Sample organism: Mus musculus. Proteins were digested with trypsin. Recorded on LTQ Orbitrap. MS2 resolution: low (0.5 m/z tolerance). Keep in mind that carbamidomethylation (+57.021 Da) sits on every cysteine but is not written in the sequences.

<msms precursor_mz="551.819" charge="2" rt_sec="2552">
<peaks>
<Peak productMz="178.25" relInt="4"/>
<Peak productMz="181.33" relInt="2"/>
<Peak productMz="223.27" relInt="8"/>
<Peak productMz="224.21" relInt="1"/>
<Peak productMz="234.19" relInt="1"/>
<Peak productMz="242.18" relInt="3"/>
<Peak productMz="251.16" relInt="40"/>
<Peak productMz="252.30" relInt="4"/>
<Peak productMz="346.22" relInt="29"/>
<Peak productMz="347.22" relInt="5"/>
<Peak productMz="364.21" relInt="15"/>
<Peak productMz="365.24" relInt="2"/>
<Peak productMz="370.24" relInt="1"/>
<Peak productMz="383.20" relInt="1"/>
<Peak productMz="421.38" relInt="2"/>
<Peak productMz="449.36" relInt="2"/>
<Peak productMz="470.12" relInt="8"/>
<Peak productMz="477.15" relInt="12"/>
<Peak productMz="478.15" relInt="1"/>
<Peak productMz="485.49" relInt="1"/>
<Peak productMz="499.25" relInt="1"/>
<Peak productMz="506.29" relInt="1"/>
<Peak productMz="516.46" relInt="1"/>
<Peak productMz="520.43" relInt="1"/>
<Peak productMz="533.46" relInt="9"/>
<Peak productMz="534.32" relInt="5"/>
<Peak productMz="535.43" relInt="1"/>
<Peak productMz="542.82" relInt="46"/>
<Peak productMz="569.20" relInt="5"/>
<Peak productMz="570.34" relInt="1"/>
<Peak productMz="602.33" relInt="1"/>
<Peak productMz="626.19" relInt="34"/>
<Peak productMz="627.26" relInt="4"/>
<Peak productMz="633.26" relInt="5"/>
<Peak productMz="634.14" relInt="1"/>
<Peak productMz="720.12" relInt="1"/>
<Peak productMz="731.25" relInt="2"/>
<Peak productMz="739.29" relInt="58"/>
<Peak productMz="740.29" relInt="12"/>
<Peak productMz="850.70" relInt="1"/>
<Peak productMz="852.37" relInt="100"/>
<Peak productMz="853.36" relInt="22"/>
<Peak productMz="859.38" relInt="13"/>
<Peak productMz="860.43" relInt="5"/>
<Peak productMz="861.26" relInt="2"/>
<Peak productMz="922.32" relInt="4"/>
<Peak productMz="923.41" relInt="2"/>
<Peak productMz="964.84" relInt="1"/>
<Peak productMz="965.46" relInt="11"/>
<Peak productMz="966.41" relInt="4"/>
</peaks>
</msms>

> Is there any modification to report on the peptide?
Yes, the following: a heavy SILAC label on R10.

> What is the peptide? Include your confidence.
HLIIGVSSDR[+6.0201]
Match confidence: very strong, 99%

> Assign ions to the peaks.
- b(2), 251.16
- b(3)-H2O, 346.22
- b(3), 364.21
- b(3) M+1, 365.24
- a(4), 449.36
- y(4), 470.12
- b(4), 477.15
- b(4) M+1, 478.15
- precursor-H2O^2+, 542.82
- y(5), 569.20
- y(5) M+1, 570.34
- y(6), 626.19
- y(6) M+1, 627.26
- b(6), 633.26
- b(6) M+1, 634.14
- y(7), 739.29
- y(7) M+1, 740.29
- y(8), 852.37
- y(8) M+1, 853.36
- b(9), 922.32
- b(9) M+1, 923.41
- y(9), 965.46
- y(9) M+1, 966.41

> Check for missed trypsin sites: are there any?
It has none.

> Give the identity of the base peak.
m/z 852.37 corresponds to y(8), i.e. the last 8 residues (IIGVSSDR), charge 1+.